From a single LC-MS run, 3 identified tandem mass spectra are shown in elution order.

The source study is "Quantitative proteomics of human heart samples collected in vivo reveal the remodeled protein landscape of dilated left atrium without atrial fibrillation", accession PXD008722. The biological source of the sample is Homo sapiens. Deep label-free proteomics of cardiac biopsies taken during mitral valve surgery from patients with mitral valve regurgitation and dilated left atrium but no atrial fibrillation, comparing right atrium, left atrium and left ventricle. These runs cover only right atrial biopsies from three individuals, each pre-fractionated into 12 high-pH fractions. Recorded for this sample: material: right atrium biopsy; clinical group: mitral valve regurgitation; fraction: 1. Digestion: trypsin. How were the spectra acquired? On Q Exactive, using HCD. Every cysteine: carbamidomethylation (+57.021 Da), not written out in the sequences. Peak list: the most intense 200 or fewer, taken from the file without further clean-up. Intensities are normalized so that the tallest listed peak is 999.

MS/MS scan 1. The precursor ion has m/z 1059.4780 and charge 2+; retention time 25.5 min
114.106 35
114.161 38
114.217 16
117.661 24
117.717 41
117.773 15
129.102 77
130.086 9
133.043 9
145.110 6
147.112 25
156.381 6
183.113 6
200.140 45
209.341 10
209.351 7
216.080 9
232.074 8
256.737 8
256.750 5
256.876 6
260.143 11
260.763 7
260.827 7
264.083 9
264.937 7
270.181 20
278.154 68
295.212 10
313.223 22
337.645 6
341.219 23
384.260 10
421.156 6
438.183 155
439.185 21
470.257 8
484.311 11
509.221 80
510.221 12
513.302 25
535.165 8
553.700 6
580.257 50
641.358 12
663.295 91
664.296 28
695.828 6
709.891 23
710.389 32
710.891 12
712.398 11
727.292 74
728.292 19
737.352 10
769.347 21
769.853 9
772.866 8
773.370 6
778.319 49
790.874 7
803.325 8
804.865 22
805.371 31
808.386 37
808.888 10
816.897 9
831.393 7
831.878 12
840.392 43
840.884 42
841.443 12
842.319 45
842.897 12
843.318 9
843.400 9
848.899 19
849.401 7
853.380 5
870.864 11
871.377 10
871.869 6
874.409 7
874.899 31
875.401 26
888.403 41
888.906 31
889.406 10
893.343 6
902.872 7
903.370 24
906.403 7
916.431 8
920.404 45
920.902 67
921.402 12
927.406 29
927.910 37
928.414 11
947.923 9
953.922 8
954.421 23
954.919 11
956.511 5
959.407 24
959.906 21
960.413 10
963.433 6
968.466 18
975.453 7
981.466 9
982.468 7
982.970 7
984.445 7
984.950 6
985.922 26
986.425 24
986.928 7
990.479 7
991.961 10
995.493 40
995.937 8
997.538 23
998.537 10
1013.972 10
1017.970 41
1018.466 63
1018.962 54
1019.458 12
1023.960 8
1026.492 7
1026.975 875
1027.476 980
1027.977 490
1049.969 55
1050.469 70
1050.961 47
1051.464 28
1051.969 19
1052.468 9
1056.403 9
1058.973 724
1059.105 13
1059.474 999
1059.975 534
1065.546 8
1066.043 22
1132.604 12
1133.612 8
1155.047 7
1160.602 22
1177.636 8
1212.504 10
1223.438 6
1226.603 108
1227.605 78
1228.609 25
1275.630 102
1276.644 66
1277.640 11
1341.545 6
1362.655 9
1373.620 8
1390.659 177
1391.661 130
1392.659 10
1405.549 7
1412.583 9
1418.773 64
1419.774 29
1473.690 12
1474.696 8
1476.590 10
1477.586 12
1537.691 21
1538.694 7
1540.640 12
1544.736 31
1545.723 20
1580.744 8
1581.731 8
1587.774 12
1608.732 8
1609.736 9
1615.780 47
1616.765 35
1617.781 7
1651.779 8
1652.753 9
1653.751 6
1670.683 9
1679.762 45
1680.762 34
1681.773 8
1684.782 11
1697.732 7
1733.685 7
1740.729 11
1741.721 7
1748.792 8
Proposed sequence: AKLAEQAERYDDM(+15.99)AACMK picked at isotope +1
Probability correct: 99%
Elemental formula: C86H141N25O31S3
Calculated monoisotopic mass: 2115.9387 Da
Share of listed intensity explained: 79%
Protein match: 14-3-3 protein zeta/delta (YWHAZ, P63104)
Taxon: Homo sapiens
Peak labels: 147.112 = y1; 278.154 = y2; 438.183 = y3; 509.221 = y4; 580.257 = y5; 727.292 = y6; 842.319 = y7; 1405.549 = y11; 1476.590 = y12; 1733.685 = y14; 902.872 = y15(2+); 959.407 = y16(2+); 200.140 = b2; 313.223 = b3; 384.260 = b4; 513.302 = b5; 641.358 = b6; 712.398 = b7; 841.443 = b8; 997.538 = b9; 1160.602 = b10; 1275.630 = b11; 1390.659 = b12; 695.828 = b12(2+); 1537.691 = b13; 769.347 = b13(2+); 1608.732 = b14; 804.865 = b14(2+); 1679.762 = b15; 840.392 = b15(2+); 920.404 = b16(2+); 985.922 = b17(2+); 129.102 = y1-18; 130.086 = y1-17; 260.143 = y2-18; 421.156 = y3-17; 663.295 = y6-64; 778.319 = y7-64; 893.343 = y8-64; 1212.504 = y10-64; 1341.545 = y11-64; 1412.583 = y12-64; 1540.640 = y13-64; 1740.729 = y15-64; 870.864 = y15-64(2+); 927.406 = y16-64(2+); 183.113 = b2-17; 295.212 = b3-18; 1373.620 = b12-17; 1473.690 = b13-64; 1544.736 = b14-64; 831.878 = b15-17(2+); 1132.604 = a10; 1362.655 = a12; 1580.744 = a14; 1651.779 = a15; 1026.975 = precursor-64(2+); 1049.969 = precursor-18(2+); 1058.973 = precursor(2+); 133.043 = immonium C(cam); 439.185 = y3 M+1; 510.221 = y4 M+1; 664.296 = y6-64 M+1; 728.292 = y6 M+1; 769.853 = b13(2+) M+1; 805.371 = b14(2+) M+1; 843.318 = y7 M+1; 903.370 = y15(2+) M+1; 920.902 = b16(2+) M+1; 921.402 = b16(2+) M+2; 927.910 = y16-64(2+) M+1; 928.414 = y16-64(2+) M+2; 959.906 = y16(2+) M+1; 960.413 = y16(2+) M+2; 986.425 = b17(2+) M+1; 986.928 = b17(2+) M+2; 998.537 = b9 M+1; 1027.476 = precursor-64(2+) M+1; 1027.977 = precursor-64(2+) M+2; 1050.469 = precursor-18(2+) M+1; 1059.474 = precursor(2+) M+1; 1059.975 = precursor(2+) M+2; 1133.612 = a10 M+1; 1276.644 = b11 M+1; 1277.640 = b11 M+2; 1391.661 = b12 M+1; 1392.659 = b12 M+2; 1474.696 = b13-64 M+1; 1477.586 = y12 M+1; 1538.694 = b13 M+1; 1609.736 = b14 M+1; 1680.762 = b15 M+1; 1681.773 = b15 M+2; 1741.721 = y15-64 M+1

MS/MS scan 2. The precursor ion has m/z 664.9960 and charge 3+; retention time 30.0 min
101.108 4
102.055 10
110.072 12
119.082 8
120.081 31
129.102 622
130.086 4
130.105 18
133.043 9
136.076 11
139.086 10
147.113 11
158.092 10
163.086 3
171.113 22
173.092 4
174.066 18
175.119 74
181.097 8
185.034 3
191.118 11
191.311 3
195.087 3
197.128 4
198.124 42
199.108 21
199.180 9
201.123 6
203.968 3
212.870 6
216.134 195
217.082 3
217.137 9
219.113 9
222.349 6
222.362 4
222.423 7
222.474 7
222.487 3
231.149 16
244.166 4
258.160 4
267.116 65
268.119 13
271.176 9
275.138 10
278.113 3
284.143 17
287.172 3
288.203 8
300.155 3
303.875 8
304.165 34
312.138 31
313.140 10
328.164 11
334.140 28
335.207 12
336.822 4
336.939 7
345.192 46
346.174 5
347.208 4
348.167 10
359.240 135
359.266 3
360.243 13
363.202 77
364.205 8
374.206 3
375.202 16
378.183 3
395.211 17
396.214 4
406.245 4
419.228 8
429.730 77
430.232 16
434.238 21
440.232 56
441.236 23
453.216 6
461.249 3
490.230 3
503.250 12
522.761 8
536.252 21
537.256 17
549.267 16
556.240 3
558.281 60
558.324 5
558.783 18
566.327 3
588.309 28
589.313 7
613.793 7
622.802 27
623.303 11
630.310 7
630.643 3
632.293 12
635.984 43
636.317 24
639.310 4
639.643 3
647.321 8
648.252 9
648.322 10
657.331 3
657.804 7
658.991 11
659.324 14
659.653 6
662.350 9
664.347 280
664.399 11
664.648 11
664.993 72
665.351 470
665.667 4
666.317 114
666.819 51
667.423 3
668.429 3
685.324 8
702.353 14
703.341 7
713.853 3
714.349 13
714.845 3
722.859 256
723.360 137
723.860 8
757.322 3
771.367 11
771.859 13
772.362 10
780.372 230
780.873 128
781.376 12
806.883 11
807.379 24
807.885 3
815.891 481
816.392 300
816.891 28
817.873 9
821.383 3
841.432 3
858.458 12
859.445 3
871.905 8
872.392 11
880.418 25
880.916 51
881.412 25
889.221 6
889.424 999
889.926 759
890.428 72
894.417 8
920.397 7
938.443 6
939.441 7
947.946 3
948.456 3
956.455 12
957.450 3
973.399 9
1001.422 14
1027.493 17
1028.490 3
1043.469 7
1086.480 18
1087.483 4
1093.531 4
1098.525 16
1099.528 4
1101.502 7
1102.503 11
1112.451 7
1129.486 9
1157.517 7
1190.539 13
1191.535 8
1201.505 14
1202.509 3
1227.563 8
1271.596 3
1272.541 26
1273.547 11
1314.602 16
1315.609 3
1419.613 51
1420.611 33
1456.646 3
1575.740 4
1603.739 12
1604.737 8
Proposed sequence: SKFADLSEAAN(+0.98)RNNDALR
Probability correct: 99%
Elemental formula: C82H133N27O31
Calculated monoisotopic mass: 1991.9661 Da
Share of listed intensity explained: 66%
Protein match: Vimentin (VIM, P08670)
Taxon: Homo sapiens
Peak labels: 175.119 = y1; 288.203 = y2; 359.240 = y3; 588.309 = y5; 702.353 = y6; 858.458 = y7; 429.730 = y7(2+); 522.761 = y9(2+); 558.281 = y10(2+); 622.802 = y11(2+); 722.859 = y13(2+); 780.372 = y14(2+); 815.891 = y15(2+); 889.424 = y16(2+); 635.984 = y17(3+); 216.134 = b2; 363.202 = b3; 434.238 = b4; 549.267 = b5; 275.138 = b5(2+); 662.350 = b6; 703.341 = b13(2+); 817.873 = b15(2+); 158.092 = y1-17; 271.176 = y2-17; 685.324 = y6-17; 841.432 = y7-17; 956.455 = y8-17; 1027.493 = y9-17; 1098.525 = y10-17; 1227.563 = y11-17; 613.793 = y11-18(2+); 1314.602 = y12-17; 657.804 = y12-17(2+); 713.853 = y13-18(2+); 714.349 = y13-17(2+); 771.367 = y14-18(2+); 771.859 = y14-17(2+); 806.883 = y15-18(2+); 807.379 = y15-17(2+); 880.418 = y16-18(2+); 880.916 = y16-17(2+); 198.124 = b2-18; 199.108 = b2-17; 345.192 = b3-18; 346.174 = b3-17; 335.207 = a3; 406.245 = a4; 658.991 = precursor-18(3+); 664.993 = precursor(3+); 191.118 = FA-28 internal; 201.123 = LS internal; 217.082 = SE internal; 219.113 = FA internal; 300.155 = ADL internal; 334.140 = FAD internal; 347.208 = KFA internal; 101.108 = immonium K; 102.055 = immonium E; 120.081 = immonium F; 217.137 = b2 M+1; 360.243 = y3 M+1; 364.205 = b3 M+1; 430.232 = y7(2+) M+1; 558.783 = y10(2+) M+1; 589.313 = y5 M+1; 623.303 = y11(2+) M+1; 636.317 = y17(3+) M+1; 659.324 = precursor-18(3+) M+1; 659.653 = precursor-18(3+) M+2; 714.845 = y13-17(2+) M+1; 723.360 = y13(2+) M+1; 723.860 = y13(2+) M+2; 772.362 = y14-17(2+) M+1; 780.873 = y14(2+) M+1; 781.376 = y14(2+) M+2; 807.885 = y15-17(2+) M+1; 816.392 = y15(2+) M+1; 816.891 = y15(2+) M+2; 881.412 = y16-17(2+) M+1; 889.926 = y16(2+) M+1; 890.428 = y16(2+) M+2; 1028.490 = y9-17 M+1; 1099.528 = y10-17 M+1; 1315.609 = y12-17 M+1

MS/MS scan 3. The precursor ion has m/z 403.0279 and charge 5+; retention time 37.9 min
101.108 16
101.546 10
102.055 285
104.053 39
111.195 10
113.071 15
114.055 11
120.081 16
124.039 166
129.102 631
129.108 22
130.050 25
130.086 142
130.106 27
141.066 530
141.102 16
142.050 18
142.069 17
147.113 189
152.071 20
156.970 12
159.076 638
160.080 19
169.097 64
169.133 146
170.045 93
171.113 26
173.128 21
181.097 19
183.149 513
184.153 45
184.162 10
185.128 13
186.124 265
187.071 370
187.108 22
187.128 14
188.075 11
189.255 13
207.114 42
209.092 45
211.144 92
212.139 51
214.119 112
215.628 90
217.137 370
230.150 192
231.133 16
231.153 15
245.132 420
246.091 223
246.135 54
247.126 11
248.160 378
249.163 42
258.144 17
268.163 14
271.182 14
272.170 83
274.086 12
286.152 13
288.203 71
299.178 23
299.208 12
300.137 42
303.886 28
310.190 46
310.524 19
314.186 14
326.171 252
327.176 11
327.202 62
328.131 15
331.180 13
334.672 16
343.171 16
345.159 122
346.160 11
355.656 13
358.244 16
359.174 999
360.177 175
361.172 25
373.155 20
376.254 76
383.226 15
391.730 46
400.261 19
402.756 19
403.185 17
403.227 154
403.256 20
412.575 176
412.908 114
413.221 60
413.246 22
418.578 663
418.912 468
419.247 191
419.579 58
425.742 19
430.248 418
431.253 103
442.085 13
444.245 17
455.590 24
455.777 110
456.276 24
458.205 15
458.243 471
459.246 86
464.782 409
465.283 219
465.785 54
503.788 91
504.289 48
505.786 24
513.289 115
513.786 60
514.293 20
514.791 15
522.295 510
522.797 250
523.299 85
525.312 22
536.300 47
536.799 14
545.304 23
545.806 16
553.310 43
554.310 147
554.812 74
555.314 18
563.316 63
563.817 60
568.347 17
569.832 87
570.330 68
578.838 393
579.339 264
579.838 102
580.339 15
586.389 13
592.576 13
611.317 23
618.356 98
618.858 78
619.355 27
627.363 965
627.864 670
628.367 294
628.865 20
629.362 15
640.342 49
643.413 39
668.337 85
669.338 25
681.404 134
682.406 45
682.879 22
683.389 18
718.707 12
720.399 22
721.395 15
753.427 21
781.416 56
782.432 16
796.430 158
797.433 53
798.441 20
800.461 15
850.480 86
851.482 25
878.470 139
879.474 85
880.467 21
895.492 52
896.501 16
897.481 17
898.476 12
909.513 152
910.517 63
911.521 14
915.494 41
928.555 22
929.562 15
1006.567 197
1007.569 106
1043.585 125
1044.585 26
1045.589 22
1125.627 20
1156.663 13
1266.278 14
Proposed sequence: IMNVIGEPIDERGPIKTK picked at isotope +1
Probability correct: 99%
Elemental formula: C88H152N24O27S
Calculated monoisotopic mass: 2009.0979 Da
Share of listed intensity explained: 74%
Protein match: ATP synthase F(1) complex subunit beta, mitochondrial (ATP5F1B, P06576)
Taxon: Homo sapiens
Peak labels: 147.113 = y1; 248.160 = y2; 376.254 = y3; 586.389 = y5; 643.413 = y6; 400.261 = y7(2+); 928.555 = y8; 464.782 = y8(2+); 310.190 = y8(3+); 1043.585 = y9; 522.295 = y9(2+); 1156.663 = y10; 578.838 = y10(2+); 627.363 = y11(2+); 418.578 = y11(3+); 720.399 = y13(2+); 245.132 = b2; 359.174 = b3; 458.243 = b4; 129.102 = y1-18; 130.086 = y1-17; 230.150 = y2-18; 231.133 = y2-17; 358.244 = y3-18; 455.777 = y8-18(2+); 513.289 = y9-18(2+); 569.832 = y10-18(2+); 618.356 = y11-18(2+); 682.879 = y12-18(2+); 611.317 = b6-17; 217.137 = a2; 331.180 = a3; 430.248 = a4; 159.076 = GE-28 internal; 171.113 = IG internal; 183.149 = PI-28 internal; 186.124 = NV-28 internal; 187.071 = GE internal; 211.144 = PI internal; 214.119 = NV internal; 246.091 = MN internal; 268.163 = GPI internal; 286.152 = ER internal; 326.171 = PID internal; 327.202 = NVI internal; 343.171 = ERG internal; 345.159 = MNV internal; 668.337 = PIDERG internal; 101.108 = immonium K; 102.055 = immonium E; 104.053 = immonium M; 160.080 = GE-28 internal M+1; 184.153 = PI-28 internal M+1; 187.128 = NV-28 internal M+1; 188.075 = GE internal M+1; 231.153 = y2-18 M+1; 246.135 = b2 M+1; 249.163 = y2 M+1; 310.524 = y8(3+) M+1; 327.176 = PID internal M+1; 346.160 = MNV internal M+1; 360.177 = b3 M+1; 418.912 = y11(3+) M+1; 419.247 = y11(3+) M+2; 419.579 = y11(3+) M+3; 431.253 = a4 M+1; 456.276 = y8-18(2+) M+1; 459.246 = b4 M+1; 465.283 = y8(2+) M+1; 465.785 = y8(2+) M+2; 513.786 = y9-18(2+) M+1; 522.797 = y9(2+) M+1; 523.299 = y9(2+) M+2; 570.330 = y10-18(2+) M+1; 579.339 = y10(2+) M+1; 579.838 = y10(2+) M+2; 580.339 = y10(2+) M+3; 618.858 = y11-18(2+) M+1; 619.355 = y11-18(2+) M+2; 627.864 = y11(2+) M+1; 628.367 = y11(2+) M+2; 628.865 = y11(2+) M+3; 669.338 = PIDERG internal M+1; 929.562 = y8 M+1; 1044.585 = y9 M+1; 1045.589 = y9 M+2